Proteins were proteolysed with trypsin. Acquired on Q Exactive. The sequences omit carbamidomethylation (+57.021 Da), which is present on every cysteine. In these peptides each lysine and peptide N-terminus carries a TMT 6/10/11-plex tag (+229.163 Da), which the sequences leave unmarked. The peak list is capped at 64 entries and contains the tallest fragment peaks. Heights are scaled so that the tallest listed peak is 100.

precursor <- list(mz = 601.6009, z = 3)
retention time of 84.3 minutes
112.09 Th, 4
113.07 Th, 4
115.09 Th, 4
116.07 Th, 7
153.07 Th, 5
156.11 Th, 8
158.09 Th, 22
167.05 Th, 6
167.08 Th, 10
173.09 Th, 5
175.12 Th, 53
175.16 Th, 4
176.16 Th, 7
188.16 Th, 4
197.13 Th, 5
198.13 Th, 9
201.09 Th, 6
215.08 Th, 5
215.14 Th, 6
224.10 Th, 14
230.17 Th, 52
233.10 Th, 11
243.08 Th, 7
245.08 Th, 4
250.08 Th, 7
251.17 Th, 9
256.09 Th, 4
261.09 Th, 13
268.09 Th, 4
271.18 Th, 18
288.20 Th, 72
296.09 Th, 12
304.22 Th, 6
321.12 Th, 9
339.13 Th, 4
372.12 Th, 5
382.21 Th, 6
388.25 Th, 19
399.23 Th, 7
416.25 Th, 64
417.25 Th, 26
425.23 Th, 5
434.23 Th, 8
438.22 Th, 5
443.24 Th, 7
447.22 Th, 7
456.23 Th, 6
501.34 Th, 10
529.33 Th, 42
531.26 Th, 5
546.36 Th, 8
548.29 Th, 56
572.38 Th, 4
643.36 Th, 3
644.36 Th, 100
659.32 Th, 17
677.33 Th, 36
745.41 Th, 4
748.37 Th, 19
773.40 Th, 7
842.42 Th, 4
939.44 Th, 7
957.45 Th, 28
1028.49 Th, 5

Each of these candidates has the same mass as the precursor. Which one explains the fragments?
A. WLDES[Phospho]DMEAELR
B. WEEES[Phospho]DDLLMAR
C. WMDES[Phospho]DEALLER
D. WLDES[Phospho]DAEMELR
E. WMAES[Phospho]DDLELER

Selected: D, WLDES[Phospho]DAEMELR. Count the b and y ions that match: 8 for A, 2 for B, 3 for C, 10 for D and 3 for E.

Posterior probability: 99%
Annotated peaks: {"immonium R-NH3": 112.09, "y1-NH3": 158.09, "internal AE-CO": 173.09, "y1": 175.12, "internal AE": 201.09, "tag ion": 230.17, "internal EM-CO": 233.10, "internal EM-H2O": 243.08, "internal DE": 245.08, "internal EM": 261.09, "y2-NH3": 271.18, "y2": 288.20, "a1": 388.25, "y3-H2O": 399.23, "b1": 416.25, "y3": 417.25, "a2": 501.34, "b2": 529.33, "y4-NH3": 531.26, "y4": 548.29, "b3": 644.36, "y5-H2O": 659.32, "y5": 677.33, "a4": 745.41, "y6": 748.37, "b4": 773.40, "b5-H3PO4": 842.42, "b6-H3PO4": 957.45, "b7-H3PO4": 1028.49}